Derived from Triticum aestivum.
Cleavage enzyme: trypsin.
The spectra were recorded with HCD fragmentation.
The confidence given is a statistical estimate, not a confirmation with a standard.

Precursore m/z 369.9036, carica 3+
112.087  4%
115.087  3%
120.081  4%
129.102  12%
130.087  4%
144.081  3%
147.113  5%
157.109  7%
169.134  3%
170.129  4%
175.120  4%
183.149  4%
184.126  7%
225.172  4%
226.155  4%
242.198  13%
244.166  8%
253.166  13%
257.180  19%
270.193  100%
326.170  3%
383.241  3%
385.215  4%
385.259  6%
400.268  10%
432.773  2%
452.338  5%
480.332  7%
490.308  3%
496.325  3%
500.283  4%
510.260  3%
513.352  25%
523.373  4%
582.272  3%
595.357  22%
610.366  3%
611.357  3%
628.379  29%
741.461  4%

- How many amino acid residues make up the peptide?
  The peptide is 9 residues long.

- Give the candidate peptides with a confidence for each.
  RLPLDLRPK
Probability: 0.99

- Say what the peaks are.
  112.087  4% R-NH3 immonium
115.087  3% unassigned
120.081  4% unassigned
129.102  12% y1-H2O
130.087  4% y1-NH3
144.081  3% unassigned
147.113  5% y1
157.109  7% unassigned
169.134  3% unassigned
170.129  4% unassigned
175.120  4% b3-H2O++
183.149  4% unassigned
184.126  7% b3++
225.172  4% unassigned
226.155  4% y2-H2O
242.198  13% a2
244.166  8% y2
253.166  13% b2-NH3
257.180  19% y4++
270.193  100% b2
326.170  3% internal PLD
383.241  3% y3-NH3
385.215  4% unassigned
385.259  6% unassigned
400.268  10% y3
432.773  2% b7++
452.338  5% a4
480.332  7% b4
490.308  3% unassigned
496.325  3% y4-NH3
500.283  4% unassigned
510.260  3% unassigned
513.352  25% y4
523.373  4% unassigned
582.272  3% unassigned
595.357  22% b5
610.366  3% y5-H2O
611.357  3% y5-NH3
628.379  29% y5
741.461  4% y6

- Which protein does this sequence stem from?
  60S ribosomal protein L35 (CAMPLR22A2D_LOCUS2763, A0A9R1ETP1), residues 77 to 85; number of other genes with the same peptide: 3.